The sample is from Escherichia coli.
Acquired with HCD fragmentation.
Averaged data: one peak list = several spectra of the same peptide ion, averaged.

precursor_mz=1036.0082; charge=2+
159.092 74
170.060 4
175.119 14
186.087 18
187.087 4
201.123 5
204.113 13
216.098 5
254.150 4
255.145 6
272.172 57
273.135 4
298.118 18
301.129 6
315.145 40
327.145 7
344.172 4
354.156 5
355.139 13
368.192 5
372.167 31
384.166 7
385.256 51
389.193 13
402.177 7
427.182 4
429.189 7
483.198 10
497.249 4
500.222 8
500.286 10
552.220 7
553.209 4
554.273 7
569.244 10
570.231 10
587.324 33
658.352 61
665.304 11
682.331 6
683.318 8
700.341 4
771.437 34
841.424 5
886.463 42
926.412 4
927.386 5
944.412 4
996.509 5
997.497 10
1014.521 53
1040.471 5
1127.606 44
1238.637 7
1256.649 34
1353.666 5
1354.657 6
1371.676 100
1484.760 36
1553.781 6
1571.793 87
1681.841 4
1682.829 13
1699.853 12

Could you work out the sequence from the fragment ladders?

The precursor ion at m/z 1036.0082 carries charge 2+, so its neutral mass is 2070.002 Da.

y series, C-terminal end first, starting from the mass of water plus a proton (19.018):
y1 175.119: +156.101 = R
y2 272.172: +97.053 = P
y3 385.256: +113.084 = L/I
y4 500.286: +115.030 = D
y6 658.352: +158.066 = maybe A + S, or G + T; order not shown
y7 771.437: +113.085 = L/I
y8 886.463: +115.026 = D
y9 1014.521: +128.058 = Q
y10 1127.606: +113.085 = L/I
y11 1256.649: +129.043 = E
y12 1371.676: +115.027 = D
y 1699.853: +328.177 = a gap, left open
Between the last y ion and the whole peptide (MH+): 371.16 = a gap, left open

b-ion ladder, read starting at the N-terminus, from a single proton (1.007):
b2 186.087: +185.080 = maybe A + N, or G + Q; order not shown
b3 372.167: +186.080 = W
b4 500.222: +128.055 = Q
b6 700.341: +200.119 = maybe L/I + S, or T + V; order not shown
b8 944.412: +244.071 = maybe D + E, or M(+15.99) + P; order not shown

These singly charged ions give only part of the sequence: [185.080]WQ[200.119]DELQDL[158.066]DLPR. I and L are not distinguished.

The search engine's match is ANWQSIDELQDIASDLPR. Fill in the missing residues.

The gap of 185.080 is AN, calculated 185.080.
The gap of 200.119 is SI, calculated 200.116.
The gap of 158.066 is AS, calculated 158.069.
The peptide's calculated mass is 2070.002 Da.

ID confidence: 0.99
Peaks accounted for:
175.119 y1 +R
272.172 y2 +P
385.256 y3 +L
500.286 y4 +D
658.352 y6 +AS
771.437 y7 +I
886.463 y8 +D
1014.521 y9 +Q
1127.606 y10 +L
1256.649 y11 +E
1371.676 y12 +D
1699.853 y15 +QSI
186.087 b2 +AN
372.167 b3 +W
500.222 b4 +Q
700.341 b6 +SI
944.412 b8 +DE
255.145 y2-17
996.509 y9-18
997.497 y9-17
1238.637 y11-18
1353.666 y12-18
1354.657 y12-17
1681.841 y15-18
1682.829 y15-17
841.424 y15-18(2+)
354.156 b3-18
355.139 b3-17
483.198 b4-17
569.244 b5-18
570.231 b5-17
682.331 b6-18
683.318 b6-17
927.386 b8-17
1040.471 b9-17
344.172 a3
201.123 int SI
216.098 int QS
273.135 int NW-28
301.129 int NW
315.145 int WQ
384.166 int WQS-18
402.177 int WQS
429.189 int NWQ
159.092 immonium W
187.087 b2 13C